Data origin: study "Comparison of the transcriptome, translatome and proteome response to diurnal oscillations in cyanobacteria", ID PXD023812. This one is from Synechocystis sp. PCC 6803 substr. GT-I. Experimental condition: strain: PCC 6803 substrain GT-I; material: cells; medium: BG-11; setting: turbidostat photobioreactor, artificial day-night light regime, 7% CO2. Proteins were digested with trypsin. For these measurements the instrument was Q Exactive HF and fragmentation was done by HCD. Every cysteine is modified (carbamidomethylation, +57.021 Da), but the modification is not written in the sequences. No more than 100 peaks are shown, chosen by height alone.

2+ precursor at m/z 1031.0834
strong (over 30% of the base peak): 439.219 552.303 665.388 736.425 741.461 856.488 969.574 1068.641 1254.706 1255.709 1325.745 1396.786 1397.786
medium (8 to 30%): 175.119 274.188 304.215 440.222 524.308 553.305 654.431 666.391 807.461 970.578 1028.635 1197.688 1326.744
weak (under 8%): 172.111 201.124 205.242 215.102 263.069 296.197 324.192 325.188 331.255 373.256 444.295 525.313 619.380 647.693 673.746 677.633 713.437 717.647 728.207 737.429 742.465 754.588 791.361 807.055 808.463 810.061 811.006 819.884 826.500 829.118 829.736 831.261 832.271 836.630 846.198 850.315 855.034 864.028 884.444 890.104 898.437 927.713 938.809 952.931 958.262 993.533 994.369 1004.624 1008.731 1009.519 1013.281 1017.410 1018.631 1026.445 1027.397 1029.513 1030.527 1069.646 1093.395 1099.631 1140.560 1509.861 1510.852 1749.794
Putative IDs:
- [Gln->pyro-Glu]-QLVDLIAAGEVIDSPLAVVR [99%]
Formula: C93H157N23O29; Monoisotopic mass: 2060.1518 Da; Mass error: +0.2 ppm; Matched intensity: 79%; Bond coverage: 16 of 19; Species: Synechocystis sp.; Precursor neutral mass: 2060.152 Da
Marked peaks: y1 = 175.12, y2 = 274.19, y3 = 373.26, y4 = 444.30, y6 = 654.43, y7 = 741.46, y8 = 856.49, y9 = 969.57, y10 = 1068.64, y11 = 1197.69, y12 = 1254.71, y13 = 1325.75, y14 = 1396.79, y15 = 1509.86, b3 = 324.19, b4 = 439.22, b5 = 552.30, b6 = 665.39, b7 = 736.43, b8 = 807.46, b10 = 993.53, a3 = 296.20, a5 = 524.31, int. VD = 215.10, b4+i = 440.22, a5+i = 525.31, b5+i = 553.31, b6+i = 666.39, b7+i = 737.43, y7+i = 742.47, b8+i = 808.46, y9+i = 970.58, y10+i = 1069.65, y12+i = 1255.71, y13+i = 1326.74, y14+i = 1397.79, y15+i = 1510.85